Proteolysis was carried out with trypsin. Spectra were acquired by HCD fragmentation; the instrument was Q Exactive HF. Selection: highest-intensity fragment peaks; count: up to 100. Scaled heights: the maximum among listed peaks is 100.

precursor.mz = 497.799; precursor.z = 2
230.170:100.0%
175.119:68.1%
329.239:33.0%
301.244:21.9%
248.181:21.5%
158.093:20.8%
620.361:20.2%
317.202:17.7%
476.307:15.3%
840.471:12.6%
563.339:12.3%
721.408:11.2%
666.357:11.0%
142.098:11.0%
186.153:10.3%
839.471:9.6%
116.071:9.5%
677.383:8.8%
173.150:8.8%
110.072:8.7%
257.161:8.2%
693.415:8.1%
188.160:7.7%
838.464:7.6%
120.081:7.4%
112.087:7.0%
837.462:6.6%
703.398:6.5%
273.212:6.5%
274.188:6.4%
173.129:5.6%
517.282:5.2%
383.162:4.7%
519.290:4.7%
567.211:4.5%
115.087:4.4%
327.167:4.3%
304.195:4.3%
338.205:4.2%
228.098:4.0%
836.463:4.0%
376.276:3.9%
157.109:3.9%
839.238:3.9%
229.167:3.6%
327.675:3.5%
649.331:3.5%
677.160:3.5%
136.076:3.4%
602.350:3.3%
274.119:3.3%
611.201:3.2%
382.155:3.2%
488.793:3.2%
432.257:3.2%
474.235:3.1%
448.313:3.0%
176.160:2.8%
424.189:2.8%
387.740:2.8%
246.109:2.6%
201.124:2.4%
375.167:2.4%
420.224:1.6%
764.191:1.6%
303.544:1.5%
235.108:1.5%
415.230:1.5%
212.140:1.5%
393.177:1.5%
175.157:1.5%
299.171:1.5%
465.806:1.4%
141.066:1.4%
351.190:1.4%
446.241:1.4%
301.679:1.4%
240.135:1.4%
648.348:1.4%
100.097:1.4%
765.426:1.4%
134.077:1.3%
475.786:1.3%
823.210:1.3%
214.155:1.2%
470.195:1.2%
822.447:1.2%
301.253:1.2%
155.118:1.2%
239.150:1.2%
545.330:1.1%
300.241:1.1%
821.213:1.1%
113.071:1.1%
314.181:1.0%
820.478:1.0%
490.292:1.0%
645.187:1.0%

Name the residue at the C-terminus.
Arginine, written R.

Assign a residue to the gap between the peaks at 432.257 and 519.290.
The difference is 87.033, which corresponds to serine (S), residue mass 87.032.

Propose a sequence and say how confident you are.
[TMT6plex]-VFSGTVR (prob. 99%)

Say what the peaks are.
m/z 230.170: cleaved tag
m/z 175.119: y1
m/z 329.239: b1
m/z 301.244: a1
m/z 158.093: y1-17
m/z 620.361: b4
m/z 476.307: b2
m/z 563.339: b3
m/z 721.408: b5
m/z 666.357: y6
m/z 257.161: y2-17
m/z 693.415: a5
m/z 120.081: immonium F
m/z 112.087: immonium R-17
m/z 703.398: b5-18
m/z 274.188: y2
m/z 519.290: y5
m/z 228.098: int(SGT-18)
m/z 157.109: y1-18
m/z 649.331: y6-17
m/z 602.350: b4-18
m/z 488.793: precursor-18^2
m/z 432.257: y4
m/z 448.313: a2
m/z 246.109: int(SGT)
m/z 415.230: y4-17
m/z 393.177: int(FSGT)
m/z 648.348: y6-18
m/z 545.330: b3-18
m/z 820.478: b6

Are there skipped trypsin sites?
No missed sites.

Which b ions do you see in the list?
b1, b2, b3, b4, b5 and b6.

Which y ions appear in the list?
y1, y2, y4, y5 and y6.

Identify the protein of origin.
Tr-type G domain-containing protein (EHUX00137_LOCUS26788, A0A6U8P4X7), residues 398 to 404; the same sequence is also encoded elsewhere (other genes: 2).